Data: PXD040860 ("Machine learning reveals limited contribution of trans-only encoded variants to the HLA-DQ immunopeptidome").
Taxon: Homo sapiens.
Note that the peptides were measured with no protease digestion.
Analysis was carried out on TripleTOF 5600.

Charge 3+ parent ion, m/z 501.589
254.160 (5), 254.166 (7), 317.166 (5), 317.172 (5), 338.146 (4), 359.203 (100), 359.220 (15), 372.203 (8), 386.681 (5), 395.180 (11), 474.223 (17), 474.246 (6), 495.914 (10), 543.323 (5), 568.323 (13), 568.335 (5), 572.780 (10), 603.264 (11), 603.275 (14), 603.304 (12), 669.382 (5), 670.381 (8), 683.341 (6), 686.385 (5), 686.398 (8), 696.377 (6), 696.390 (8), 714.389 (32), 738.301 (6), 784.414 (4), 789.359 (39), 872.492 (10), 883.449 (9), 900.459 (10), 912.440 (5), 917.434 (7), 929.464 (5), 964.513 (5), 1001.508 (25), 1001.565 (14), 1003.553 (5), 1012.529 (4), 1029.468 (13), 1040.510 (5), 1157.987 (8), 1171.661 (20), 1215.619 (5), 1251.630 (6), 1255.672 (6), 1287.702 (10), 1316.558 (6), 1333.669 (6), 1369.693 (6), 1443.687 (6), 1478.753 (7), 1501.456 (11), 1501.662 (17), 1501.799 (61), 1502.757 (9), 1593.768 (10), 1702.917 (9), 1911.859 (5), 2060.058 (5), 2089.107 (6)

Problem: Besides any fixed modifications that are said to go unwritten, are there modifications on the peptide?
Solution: No, nothing to report.

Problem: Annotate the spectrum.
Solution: y3 at 359.203 | b3 at 372.203 | y6-NH3++ at 386.681 | y6++ at 395.180 | y4 at 474.223 | parent-NH3+++ at 495.914 | b5-H2O at 568.323 | b9++ at 572.780 | y5 at 603.275 | a6 at 686.398 | b6-H2O at 696.377 | b6 at 714.389 | y6 at 789.359 | b7-NH3 at 883.449 | b7 at 900.459 | y7 at 917.434

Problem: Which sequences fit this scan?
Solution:
1. NTRITQWEDPRS: 99%

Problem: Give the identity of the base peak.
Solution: The signal at m/z 359.203 corresponds to y3, namely the last 3 residues (PRS), charge 1+.

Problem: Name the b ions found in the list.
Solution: b3, b6, b7 and b9.

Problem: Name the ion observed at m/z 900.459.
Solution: The peak at m/z 900.459 is b7: the first 7 residues (NTRITQW), charge 1+.